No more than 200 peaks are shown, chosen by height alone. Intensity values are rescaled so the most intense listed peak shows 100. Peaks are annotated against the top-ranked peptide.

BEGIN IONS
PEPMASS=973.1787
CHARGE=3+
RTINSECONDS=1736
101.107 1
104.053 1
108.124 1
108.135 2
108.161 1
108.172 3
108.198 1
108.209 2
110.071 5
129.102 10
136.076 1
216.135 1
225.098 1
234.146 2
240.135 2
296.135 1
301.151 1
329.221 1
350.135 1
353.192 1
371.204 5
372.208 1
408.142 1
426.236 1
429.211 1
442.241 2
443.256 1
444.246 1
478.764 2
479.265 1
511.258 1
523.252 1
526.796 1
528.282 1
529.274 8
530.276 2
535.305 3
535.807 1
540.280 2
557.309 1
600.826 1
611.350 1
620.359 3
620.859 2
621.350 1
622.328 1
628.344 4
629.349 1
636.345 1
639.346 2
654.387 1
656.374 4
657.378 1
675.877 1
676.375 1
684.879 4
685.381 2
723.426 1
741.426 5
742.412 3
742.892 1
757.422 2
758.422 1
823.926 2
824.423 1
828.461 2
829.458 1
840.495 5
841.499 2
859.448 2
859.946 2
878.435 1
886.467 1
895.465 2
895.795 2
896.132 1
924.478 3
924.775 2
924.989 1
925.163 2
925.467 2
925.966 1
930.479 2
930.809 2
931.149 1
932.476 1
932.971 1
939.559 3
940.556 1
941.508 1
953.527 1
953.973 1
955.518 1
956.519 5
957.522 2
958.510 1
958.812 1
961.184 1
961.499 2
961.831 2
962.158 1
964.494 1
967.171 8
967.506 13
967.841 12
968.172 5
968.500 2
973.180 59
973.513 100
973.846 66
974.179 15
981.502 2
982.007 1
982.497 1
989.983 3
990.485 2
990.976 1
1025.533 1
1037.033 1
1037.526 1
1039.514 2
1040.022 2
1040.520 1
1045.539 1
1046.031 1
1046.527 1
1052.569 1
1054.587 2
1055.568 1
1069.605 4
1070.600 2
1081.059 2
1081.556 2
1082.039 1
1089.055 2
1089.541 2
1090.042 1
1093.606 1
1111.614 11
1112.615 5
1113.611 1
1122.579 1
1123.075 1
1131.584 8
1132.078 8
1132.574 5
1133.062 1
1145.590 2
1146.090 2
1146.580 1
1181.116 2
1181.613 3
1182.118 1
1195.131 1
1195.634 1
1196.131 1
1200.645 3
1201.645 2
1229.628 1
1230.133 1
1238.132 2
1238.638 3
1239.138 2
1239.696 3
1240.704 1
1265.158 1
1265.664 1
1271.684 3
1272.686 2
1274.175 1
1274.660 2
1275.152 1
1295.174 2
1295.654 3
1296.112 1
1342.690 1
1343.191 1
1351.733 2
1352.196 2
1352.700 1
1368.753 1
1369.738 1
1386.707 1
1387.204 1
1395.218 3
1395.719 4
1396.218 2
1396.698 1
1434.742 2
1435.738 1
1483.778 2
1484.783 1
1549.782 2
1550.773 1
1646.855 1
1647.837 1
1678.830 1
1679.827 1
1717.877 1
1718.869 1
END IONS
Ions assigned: y2 (234.146), y3 (371.204), y4 (442.241), y5 (529.274), y6 (628.344), y7 (741.426), y8 (840.495), y9 (939.559), y10 (1054.587), y11 (1111.614), y12 (1239.696), y12++ (620.359), y13 (1368.753), y13++ (684.879), y14 (1483.778), y15 (1646.855), y15++ (823.926), y16 (1717.877), y16++ (859.448), y18++ (981.502), y19++ (1045.539), y20++ (1081.059), y21++ (1131.584), y22++ (1181.116), y23++ (1238.132), y24++ (1295.174), y26++ (1395.218), y26+++ (930.479), b2 (216.135), b3 (329.221), b4 (443.256), b5 (557.309), b6 (656.374), b7 (757.422), b8 (828.461), b9 (956.519), b9++ (478.764), b10 (1069.605), b10++ (535.305), b11 (1200.645), b11++ (600.826), b12 (1271.684), b12++ (636.345), b13 (1434.742), b14 (1549.782), b15 (1678.830), b17++ (932.476), b18++ (989.983), b19++ (1039.514), b20++ (1089.055), b21++ (1145.590), b22++ (1195.131), b24++ (1274.175), b25++ (1342.690), y1-H2O (129.102), y3-H2O (353.192), y5-H2O (511.258), y7-H2O (723.426), y11-H2O (1093.606), y12-H2O++ (611.350), y13-NH3 (1351.733), y13-H2O++ (675.877), y19-NH3++ (1037.033), y21-H2O++ (1122.579), y26-NH3++ (1386.707), b4-NH3 (426.236), b5-NH3 (540.280), b6-NH3 (639.346), b10-NH3 (1052.569), b10-NH3++ (526.796), b23-H2O++ (1229.628), b24-H2O++ (1265.158), a1 (101.107), parent-H2O+++ (967.171), parent+++ (973.180), int HS (225.098), int SAH (296.135), int TAQ (301.151), int AYD (350.135), int YDE (408.142), int SLNN (429.211), M immonium (104.053), H immonium (110.071), Y immonium (136.076), y3 M+1 (372.208), b9++ M+1 (479.265), y5 M+1 (530.276), b10++ M+1 (535.807), y12++ M+1 (620.859), y6 M+1 (629.349), b6 M+1 (657.378), y13-H2O++ M+1 (676.375), y13++ M+1 (685.381), b7 M+1 (758.422), y15++ M+1 (824.423), b8 M+1 (829.458), y8 M+1 (841.499), y16++ M+1 (859.946), y26+++ M+1 (930.809), y26+++ M+2 (931.149), b17++ M+1 (932.971), y9 M+1 (940.556), b9 M+1 (957.522), parent-H2O+++ M+1 (967.506), parent-H2O+++ M+2 (967.841), parent-H2O+++ M+3 (968.172), parent+++ M+1 (973.513), parent+++ M+2 (973.846), parent+++ M+3 (974.179), y18++ M+1 (982.007), b18++ M+1 (990.485), y19-NH3++ M+1 (1037.526), b19++ M+1 (1040.022), b19++ M+2 (1040.520), b10 M+1 (1070.600), y20++ M+1 (1081.556), y11 M+1 (1112.615), y11 M+2 (1113.611), y21-H2O++ M+1 (1123.075), y21++ M+1 (1132.078), y21++ M+2 (1132.574), b21++ M+1 (1146.090), y22++ M+1 (1181.613), y22++ M+2 (1182.118), b22++ M+1 (1195.634), b22++ M+2 (1196.131), b11 M+1 (1201.645), b23-H2O++ M+1 (1230.133), y23++ M+1 (1238.638), y23++ M+2 (1239.138), y12 M+1 (1240.704), b24-H2O++ M+1 (1265.664), b12 M+1 (1272.686), b25++ M+1 (1343.191), y26-NH3++ M+1 (1387.204), y26++ M+1 (1395.719), y26++ M+2 (1396.218), b13 M+1 (1435.738), y14 M+1 (1484.783), b14 M+1 (1550.773), b15 M+1 (1679.827), y16 M+1 (1718.869)
Ranking:
  KSLNNVTAQLMAYDEKGDVVLVSAHSK (99%)
Modified residues: none; Molecular formula: C126H209N35O42S; Calculated monoisotopic mass: 2916.5015 Da; Mass error: +4.4 ppm; Bonds covered: 25 of 26; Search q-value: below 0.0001; Observed mass: 2916.514 Da; Stretches of unproven order: S26-K27

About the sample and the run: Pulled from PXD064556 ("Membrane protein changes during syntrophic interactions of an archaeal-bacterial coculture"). Organisms in this study: Nitratidesulfovibrio vulgaris str. Hildenborough and Methanococcus maripaludis S2. Experimental condition: treatment: monoculture; material: whole cells; medium: CCMA medium, anaerobic, 37 °C; time: stationary phase. For digestion, trypsin was used. Instrument = Orbitrap Exploris 480; fragmentation = HCD.